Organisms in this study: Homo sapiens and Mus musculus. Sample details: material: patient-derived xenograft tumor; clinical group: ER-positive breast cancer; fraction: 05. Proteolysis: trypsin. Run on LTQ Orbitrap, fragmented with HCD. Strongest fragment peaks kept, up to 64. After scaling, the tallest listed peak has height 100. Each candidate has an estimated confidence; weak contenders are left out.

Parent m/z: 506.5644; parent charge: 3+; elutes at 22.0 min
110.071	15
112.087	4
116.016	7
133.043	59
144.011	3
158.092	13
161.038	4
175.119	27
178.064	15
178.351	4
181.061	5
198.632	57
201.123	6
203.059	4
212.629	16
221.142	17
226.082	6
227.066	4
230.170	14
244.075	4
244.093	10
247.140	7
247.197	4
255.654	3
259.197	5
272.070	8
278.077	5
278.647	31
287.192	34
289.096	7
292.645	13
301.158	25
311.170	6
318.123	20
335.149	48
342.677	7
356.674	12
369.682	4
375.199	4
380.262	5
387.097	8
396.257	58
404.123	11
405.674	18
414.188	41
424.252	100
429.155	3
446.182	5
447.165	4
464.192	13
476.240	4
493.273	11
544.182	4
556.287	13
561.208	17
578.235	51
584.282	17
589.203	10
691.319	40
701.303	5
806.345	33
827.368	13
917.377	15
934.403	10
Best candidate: [TMT6plex]-GHC[Carbamidomethyl]QDINEC[Carbamidomethyl]R
Match confidence: 99%
Mods: a TMT 6/10/11-plex tag on the N-terminus, carbamidomethylation on C3 and carbamidomethylation on C9
Calculated monoisotopic mass: 1516.6714 Da
Error: -0.0 ppm
Share of listed intensity explained: 72%
Bonds covered: 9 of 9
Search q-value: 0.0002
Measured neutral mass: 1516.671 Da
Residues whose order the peaks leave open: none
Assigned peaks:
| m/z | ion |
|---|---|
| 424.252 | b2 |
| 133.043 | imm. C(cam) |
| 396.257 | a2 |
| 578.235 | y4 |
| 335.149 | y2 |
| 414.188 | b5(2+) |
| 691.319 | y5 |
| 287.192 | b1 |
| 806.345 | y6 |
| 175.119 | y1 |
| 318.123 | y2-NH3 |
| 405.674 | b5-NH3(2+) |
| 584.282 | b3 |
| 561.208 | y4-NH3 |
| 212.629 | b2(2+) |
| 917.377 | y7-NH3 |
| 110.071 | imm. H |
| 230.170 | whole tag |
| 292.645 | b3(2+) |
| 556.287 | a3 |
| 464.192 | y3 |
| 158.092 | y1-NH3 |
| 827.368 | b5 |
| 356.674 | b4(2+) |
| 404.123 | int C[Carbamidomethyl]QD |
| 934.403 | y7 |
| 244.093 | int QD |
| 289.096 | int C[Carbamidomethyl]Q |
| 446.182 | y3-H2O |
| 259.197 | a1 |
| 447.165 | y3-NH3 |
| 112.087 | imm. R-NH3 |